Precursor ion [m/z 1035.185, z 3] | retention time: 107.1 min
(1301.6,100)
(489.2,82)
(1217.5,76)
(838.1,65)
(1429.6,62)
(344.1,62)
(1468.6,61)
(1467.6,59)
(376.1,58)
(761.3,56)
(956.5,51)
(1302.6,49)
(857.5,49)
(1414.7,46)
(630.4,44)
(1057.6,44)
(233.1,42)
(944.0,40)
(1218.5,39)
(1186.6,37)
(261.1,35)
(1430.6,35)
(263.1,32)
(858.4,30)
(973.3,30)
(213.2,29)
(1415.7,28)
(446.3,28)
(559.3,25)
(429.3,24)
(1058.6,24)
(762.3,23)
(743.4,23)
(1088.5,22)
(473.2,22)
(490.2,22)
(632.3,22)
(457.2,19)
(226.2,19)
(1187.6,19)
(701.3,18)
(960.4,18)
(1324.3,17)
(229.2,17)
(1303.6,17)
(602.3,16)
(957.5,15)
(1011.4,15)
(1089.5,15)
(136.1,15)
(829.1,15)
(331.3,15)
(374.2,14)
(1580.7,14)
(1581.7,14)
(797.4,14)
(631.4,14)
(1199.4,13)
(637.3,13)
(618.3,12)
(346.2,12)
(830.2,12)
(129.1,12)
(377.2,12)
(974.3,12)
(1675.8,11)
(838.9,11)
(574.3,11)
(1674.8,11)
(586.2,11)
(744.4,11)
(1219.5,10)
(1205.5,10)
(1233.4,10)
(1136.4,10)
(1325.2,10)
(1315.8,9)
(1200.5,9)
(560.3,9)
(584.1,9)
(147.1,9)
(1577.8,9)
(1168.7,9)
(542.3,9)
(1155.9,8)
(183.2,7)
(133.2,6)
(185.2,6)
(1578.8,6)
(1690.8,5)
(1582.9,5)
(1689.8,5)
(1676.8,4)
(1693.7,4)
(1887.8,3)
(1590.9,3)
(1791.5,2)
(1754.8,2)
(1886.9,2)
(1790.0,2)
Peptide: LDDLPKDYQEPDPYLDETVNIALDLAK
Confidence: 99%
Molecular formula: C139H215N31O49 | Intensity explained: 56% | Cleavages seen: 22 of 26 | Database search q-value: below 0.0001 | Order taken from the database: L1-D2, P5-D7, L25-A26
Peak labels: 129.1 y1-H2O | 136.1 imm(Y) | 147.1 y1 | 229.2 b2 | 331.3 y3 | 344.1 b3 | 446.3 y4 | 457.2 b4 | 542.3 y5-NH3 | 559.3 y5 | 560.3 y5+i | 630.4 y6 | 631.4 y6+i | 743.4 y7 | 744.4 y7+i | 797.4 b7 | 829.1 y15-H2O^2 | 838.1 y15^2 | 857.5 y8 | 858.4 y8+i | 944.0 y17^2 | 956.5 y9 | 957.5 y9+i | 960.4 b8 | 1057.6 y10 | 1058.6 y10+i | 1088.5 b9 | 1089.5 b9+i | 1186.6 y11 | 1187.6 y11+i | 1217.5 b10 | 1218.5 b10+i | 1301.6 y12 | 1302.6 y12+i | 1324.3 y23^2 | 1414.7 y13 | 1415.7 y13+i | 1429.6 b12 | 1430.6 b12+i | 1577.8 y14 | 1578.8 y14+i | 1674.8 y15 | 1675.8 y15+i | 1689.8 b14 | 1690.8 b14+i | 1790.0 y16 | 1886.9 y17

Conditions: Protease: trypsin. Fragmentation by HCD; spectra measured on Orbitrap Fusion. Expect fragment mass errors of up to 0.5 m/z.